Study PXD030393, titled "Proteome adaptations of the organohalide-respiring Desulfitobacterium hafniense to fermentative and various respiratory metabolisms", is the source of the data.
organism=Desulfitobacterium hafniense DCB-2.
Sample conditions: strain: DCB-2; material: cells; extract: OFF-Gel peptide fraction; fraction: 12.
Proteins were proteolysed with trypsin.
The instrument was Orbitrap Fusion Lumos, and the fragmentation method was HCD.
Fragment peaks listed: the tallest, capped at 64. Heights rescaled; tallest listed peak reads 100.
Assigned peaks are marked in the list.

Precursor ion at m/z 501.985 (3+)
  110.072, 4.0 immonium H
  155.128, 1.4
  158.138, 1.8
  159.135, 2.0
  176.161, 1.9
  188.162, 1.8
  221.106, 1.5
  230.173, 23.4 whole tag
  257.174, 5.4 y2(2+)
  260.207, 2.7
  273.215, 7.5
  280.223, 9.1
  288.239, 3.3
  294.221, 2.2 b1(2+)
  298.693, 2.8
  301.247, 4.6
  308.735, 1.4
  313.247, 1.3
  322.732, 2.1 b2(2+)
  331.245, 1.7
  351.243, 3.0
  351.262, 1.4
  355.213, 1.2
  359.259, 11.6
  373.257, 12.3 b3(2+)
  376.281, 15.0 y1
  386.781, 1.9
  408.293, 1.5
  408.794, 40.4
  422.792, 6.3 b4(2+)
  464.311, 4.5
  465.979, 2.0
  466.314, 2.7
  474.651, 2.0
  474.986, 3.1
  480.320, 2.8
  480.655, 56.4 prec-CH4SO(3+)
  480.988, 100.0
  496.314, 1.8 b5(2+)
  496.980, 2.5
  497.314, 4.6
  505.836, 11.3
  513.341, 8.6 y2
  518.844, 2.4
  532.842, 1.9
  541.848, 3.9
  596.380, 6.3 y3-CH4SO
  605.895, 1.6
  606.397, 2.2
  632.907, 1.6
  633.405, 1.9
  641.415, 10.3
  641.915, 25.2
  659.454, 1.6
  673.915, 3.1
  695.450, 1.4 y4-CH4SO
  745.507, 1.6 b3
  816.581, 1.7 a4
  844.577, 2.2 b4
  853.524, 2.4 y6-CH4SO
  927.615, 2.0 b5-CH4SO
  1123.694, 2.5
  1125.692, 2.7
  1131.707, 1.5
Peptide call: [TMT6plex]-K[TMT6plex]GTVM[Oxidation]HK[TMT6plex] [probable, 90%]
Modified residues: a TMT 6/10/11-plex tag on the N-terminus, a TMT 6/10/11-plex tag on K1, oxidation on M5 and a TMT 6/10/11-plex tag on K7 | Theoretical neutral mass: 1502.9212 Da | Matched intensity: 34% | Bonds covered: 6 of 6 | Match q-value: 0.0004 | Precursor neutral mass: 1502.933 Da | Order not fixed by the main ion series: none